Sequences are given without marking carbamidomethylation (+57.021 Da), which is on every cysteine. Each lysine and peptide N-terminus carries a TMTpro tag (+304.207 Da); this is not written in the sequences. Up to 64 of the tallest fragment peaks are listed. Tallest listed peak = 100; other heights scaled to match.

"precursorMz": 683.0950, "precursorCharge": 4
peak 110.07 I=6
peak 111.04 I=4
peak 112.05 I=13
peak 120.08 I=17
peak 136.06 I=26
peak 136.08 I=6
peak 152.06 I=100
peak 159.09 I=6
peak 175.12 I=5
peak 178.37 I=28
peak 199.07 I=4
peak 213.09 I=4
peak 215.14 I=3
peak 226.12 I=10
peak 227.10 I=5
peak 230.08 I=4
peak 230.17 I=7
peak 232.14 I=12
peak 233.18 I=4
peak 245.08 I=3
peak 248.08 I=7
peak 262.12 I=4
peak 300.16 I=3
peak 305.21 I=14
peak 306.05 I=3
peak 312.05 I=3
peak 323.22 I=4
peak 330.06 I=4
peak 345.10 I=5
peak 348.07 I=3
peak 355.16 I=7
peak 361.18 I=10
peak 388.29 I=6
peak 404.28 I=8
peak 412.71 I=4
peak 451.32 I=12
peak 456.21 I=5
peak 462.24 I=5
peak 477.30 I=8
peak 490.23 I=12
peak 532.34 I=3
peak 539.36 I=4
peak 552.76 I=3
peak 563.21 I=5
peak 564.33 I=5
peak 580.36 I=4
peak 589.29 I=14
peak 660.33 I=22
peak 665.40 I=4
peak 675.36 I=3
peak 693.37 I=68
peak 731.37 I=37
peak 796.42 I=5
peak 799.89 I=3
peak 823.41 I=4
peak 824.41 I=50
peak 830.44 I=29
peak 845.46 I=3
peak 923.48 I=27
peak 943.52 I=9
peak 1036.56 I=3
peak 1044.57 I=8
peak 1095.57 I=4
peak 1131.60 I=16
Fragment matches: y1 at 175.12 | y2 at 232.14 | y3 at 361.18 | y4 at 490.23 | y5 at 589.29 | y6 at 660.33 | y7 at 731.37 | y8 at 830.44 | y9 at 943.52 | y10 at 1044.57 | y11 at 1131.60 | b2 at 477.30 | b3 at 564.33 | b4 at 693.37 | b5 at 824.41 | b6 at 923.48 | b7 at 1036.56 | b4-18 at 675.36 | a5 at 796.42 | internal TI at 215.14 | internal DN at 230.08 | internal NF at 262.12 | internal LAD at 300.16 | internal DDN at 345.10 | imm. F at 120.08 | cleaved tag at 305.21
Candidate peptides:
1) TASEMVLADDNFSTIVAAVEEGR 0.99
Formula: C110[13C]7H190N28[15N]2O42S | Calculated mass: 2728.3550 Da | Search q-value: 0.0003 | Neutral mass: 2728.351 Da | Stretches of unproven order: T1-A2, A8-F12

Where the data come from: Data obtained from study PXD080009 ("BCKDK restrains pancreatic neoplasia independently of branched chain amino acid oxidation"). Organism(s): Mus musculus. Recorded for this sample: material: pancreas tissue; extract: phosphopeptide enrichment (Fe-NTA). Digestion: trypsin. Instrument: Orbitrap Fusion Lumos, HCD.